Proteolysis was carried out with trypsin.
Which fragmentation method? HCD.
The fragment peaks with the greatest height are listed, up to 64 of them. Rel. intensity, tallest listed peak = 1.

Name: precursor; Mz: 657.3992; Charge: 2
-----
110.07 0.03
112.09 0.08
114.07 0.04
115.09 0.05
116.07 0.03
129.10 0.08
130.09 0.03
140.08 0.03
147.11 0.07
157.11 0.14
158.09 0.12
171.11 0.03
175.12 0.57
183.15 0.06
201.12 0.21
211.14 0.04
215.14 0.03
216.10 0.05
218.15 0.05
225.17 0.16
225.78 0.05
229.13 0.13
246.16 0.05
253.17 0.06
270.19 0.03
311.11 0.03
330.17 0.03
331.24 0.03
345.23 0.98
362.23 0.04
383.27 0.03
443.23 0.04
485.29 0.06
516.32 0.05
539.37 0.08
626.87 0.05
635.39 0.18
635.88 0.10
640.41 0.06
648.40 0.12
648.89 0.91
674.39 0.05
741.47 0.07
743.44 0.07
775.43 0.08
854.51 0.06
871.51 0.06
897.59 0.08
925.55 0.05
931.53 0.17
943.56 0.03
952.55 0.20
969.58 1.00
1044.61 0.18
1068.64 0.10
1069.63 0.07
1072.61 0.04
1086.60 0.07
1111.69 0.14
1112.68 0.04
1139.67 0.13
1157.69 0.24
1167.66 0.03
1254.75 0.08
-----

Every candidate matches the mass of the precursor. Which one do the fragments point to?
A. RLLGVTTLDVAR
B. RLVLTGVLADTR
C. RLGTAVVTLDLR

Best fit: A
How many b and y ions match? 17 for A, 7 for B and 6 for C.

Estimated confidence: high
Marked peaks: 175.12 y(1); 246.16 y(2); 345.23 y(3); 674.39 y(6); 775.43 y(7); 931.53 y(9); 1044.61 y(10); 1157.69 y(11); 270.19 b(2); 383.27 b(3); 539.37 b(5); 640.41 b(6); 741.47 b(7); 969.58 b(9); 485.29 b(9)^2; 1068.64 b(10); 1139.67 b(11); 157.11 y(1)-H2O; 158.09 y(1)-NH3; 229.13 y(2)-NH3; 443.23 y(4)-NH3; 253.17 b(2)-NH3; 362.23 b(7)-H2O^2; 952.55 b(9)-NH3; 1111.69 a(11); 648.40 parent-H2O^2; 648.89 parent-NH3^2; 171.11 LG internal; 201.12 VT internal; 215.14 TL internal; 330.17 TLD internal; 112.09 imm(R-NH3)